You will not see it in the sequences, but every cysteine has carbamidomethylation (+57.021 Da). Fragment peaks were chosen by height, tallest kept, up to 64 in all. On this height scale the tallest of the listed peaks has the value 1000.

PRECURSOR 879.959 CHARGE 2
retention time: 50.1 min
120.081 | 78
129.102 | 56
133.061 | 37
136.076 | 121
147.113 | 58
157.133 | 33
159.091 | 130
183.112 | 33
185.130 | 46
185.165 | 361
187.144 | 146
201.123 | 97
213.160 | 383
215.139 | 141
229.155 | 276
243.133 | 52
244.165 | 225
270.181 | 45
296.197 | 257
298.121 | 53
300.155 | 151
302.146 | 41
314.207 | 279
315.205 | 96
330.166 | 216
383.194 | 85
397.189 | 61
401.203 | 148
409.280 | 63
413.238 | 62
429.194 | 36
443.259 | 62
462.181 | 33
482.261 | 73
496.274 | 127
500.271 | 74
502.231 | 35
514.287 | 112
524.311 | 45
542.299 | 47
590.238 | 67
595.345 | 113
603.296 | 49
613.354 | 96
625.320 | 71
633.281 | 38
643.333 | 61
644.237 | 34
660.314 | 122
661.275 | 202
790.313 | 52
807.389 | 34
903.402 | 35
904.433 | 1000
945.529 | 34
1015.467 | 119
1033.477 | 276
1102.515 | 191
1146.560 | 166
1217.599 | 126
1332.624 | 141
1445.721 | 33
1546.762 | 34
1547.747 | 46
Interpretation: IVTLDALEPFGCQAPK
Chance of being right: 0.99
Other candidates: none in contention
Formula: C79H127N19O24S; Monoisotopic mass: 1757.9022 Da; Explained intensity: 75%; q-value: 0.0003; Measured neutral mass: 1757.903 Da; Residues whose order the peaks leave open: I1-V2
Peak assignments:
| m/z | ion |
|---|---|
| 120.081 | Imm-F |
| 129.102 | y(1)-H2O |
| 147.113 | y(1) |
| 157.133 | int(AL-CO) |
| 183.112 | int(VT-H2O) |
| 185.130 | int(AL) |
| 185.165 | a(2) |
| 187.144 | int(TL-CO) |
| 201.123 | int(VT) |
| 213.160 | b(2) |
| 215.139 | int(TL) |
| 243.133 | int(LE) |
| 244.165 | y(2) |
| 296.197 | b(3)-H2O |
| 300.155 | int(LDA) |
| 314.207 | b(3) |
| 315.205 | y(3) |
| 330.166 | int(TLD) |
| 401.203 | int(TLDA) |
| 409.280 | b(4)-H2O |
| 413.238 | int(LDAL) |
| 443.259 | y(4) |
| 462.181 | int(PFGC) |
| 524.311 | b(5)-H2O |
| 590.238 | int(PFGCQ) |
| 595.345 | b(6)-H2O |
| 603.296 | y(5) |
| 613.354 | b(6) |
| 660.314 | y(6) |
| 661.275 | int(PFGCQA) |
| 807.389 | y(7) |
| 904.433 | y(8) |
| 1015.467 | y(9)-H2O |
| 1033.477 | y(9) |
| 1146.560 | y(10) |
| 1217.599 | y(11) |
| 1332.624 | y(12) |
| 1445.721 | y(13) |
| 1546.762 | y(14) |

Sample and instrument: Sample organism: Arabidopsis thaliana. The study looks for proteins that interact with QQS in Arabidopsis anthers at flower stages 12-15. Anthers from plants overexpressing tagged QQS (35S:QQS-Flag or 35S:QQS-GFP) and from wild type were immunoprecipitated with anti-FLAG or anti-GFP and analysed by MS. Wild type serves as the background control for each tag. Experimental condition: material: anthers; time: flower stage 12-15; genotype: wild type; extract: anti-FLAG immunoprecipitation. The digest was prepared with trypsin. Instrument: LTQ, HCD.